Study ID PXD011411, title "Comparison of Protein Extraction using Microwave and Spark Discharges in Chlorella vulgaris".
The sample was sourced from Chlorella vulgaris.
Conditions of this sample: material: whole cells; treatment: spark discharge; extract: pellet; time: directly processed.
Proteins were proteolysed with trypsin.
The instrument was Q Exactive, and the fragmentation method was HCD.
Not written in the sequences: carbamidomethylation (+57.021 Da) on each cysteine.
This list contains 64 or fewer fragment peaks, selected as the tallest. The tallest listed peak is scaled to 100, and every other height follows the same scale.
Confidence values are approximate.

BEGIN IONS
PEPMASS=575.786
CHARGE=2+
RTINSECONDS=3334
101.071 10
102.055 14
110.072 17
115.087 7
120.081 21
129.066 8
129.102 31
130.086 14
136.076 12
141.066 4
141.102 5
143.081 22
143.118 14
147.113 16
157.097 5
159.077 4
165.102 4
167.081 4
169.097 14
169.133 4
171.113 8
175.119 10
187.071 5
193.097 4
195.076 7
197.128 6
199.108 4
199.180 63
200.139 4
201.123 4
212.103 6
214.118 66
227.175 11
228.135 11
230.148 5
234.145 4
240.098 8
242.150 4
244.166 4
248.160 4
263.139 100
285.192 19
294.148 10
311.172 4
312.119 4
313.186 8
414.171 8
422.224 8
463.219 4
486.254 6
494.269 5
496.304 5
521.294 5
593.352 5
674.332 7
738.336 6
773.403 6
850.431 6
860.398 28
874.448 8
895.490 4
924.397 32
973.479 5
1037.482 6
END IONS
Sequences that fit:
#1 LLGEDESLM(ox)K	confident
Molecular formula: C48H83N11O19S | Calculated monoisotopic mass: 1149.5587 Da | Backbone bonds with an ion: 6 of 9 | Source protein: Uncharacterized protein (D9Q98_001183, A0A9D4U045) | Species: Chlorella vulgaris
Peak assignments: 102.06 -> immonium E | 129.10 -> y1-H2O | 130.09 -> y1-NH3 | 147.11 -> y1 | 199.18 -> a2 | 227.18 -> b2 | 230.15 -> y2-CH4SO | 294.15 -> y2 | 494.27 -> y4 | 674.33 -> y6-CH4SO | 738.34 -> y6 | 860.40 -> y8-CH4SO | 924.40 -> y8 | 973.48 -> y9-CH4SO | 1037.48 -> y9